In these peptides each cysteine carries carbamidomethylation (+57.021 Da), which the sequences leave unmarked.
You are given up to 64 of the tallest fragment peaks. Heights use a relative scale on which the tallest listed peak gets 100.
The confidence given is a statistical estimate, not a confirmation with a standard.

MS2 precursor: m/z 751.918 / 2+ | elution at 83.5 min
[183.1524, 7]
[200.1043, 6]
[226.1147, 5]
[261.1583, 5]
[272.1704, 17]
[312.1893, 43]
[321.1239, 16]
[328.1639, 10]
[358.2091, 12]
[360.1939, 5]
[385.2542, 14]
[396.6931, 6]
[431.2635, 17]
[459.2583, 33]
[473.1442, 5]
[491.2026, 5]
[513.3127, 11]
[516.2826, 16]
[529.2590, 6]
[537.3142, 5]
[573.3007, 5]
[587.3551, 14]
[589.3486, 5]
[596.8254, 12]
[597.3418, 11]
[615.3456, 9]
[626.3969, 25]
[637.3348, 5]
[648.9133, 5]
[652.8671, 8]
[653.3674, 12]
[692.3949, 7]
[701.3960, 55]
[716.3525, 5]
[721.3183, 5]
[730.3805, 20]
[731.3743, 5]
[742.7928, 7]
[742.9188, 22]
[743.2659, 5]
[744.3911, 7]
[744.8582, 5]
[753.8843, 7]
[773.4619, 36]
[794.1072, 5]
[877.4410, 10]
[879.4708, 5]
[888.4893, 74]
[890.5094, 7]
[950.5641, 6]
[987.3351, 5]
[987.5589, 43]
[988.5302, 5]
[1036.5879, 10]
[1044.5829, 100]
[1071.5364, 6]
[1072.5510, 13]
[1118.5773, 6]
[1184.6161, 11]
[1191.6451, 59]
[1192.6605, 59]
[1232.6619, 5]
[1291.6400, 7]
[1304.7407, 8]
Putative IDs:
  TPLFGVDFLQLPR	99%
Mods: none; Chemical formula: C72H111N17O18; Share of listed intensity explained: 70%; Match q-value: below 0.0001; Source protein: GEM-interacting protein (GMIP, Q9P107); Protein's organism: Homo sapiens; Measured neutral mass: 1501.821 Da
Interpreted peaks: 261.16 -> int(LF), 272.17 -> y(2), 312.19 -> b(3), 358.21 -> int(PLF), 385.25 -> y(3), 431.26 -> a(4), 459.26 -> b(4), 513.31 -> y(4), 516.28 -> b(5), 587.36 -> a(6), 597.34 -> b(6)-H2O, 615.35 -> b(6), 626.40 -> y(5), 652.87 -> y(11)^2, 653.37 -> y(11)^2 iso1, 692.39 -> y(12)-H2O^2, 701.40 -> y(12)^2, 730.38 -> b(7), 742.92 -> prec-H2O^2, 773.46 -> y(6), 877.44 -> b(8), 888.49 -> y(7), 987.56 -> y(8), 1044.58 -> y(9), 1118.58 -> b(10), 1191.65 -> y(10), 1304.74 -> y(11)

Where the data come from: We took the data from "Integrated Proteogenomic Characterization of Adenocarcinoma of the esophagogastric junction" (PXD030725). Organism(s): Homo sapiens. Experimental condition: material: esophagogastric junction tissue. Proteins were proteolysed with trypsin. Note that the instrument was autoflex.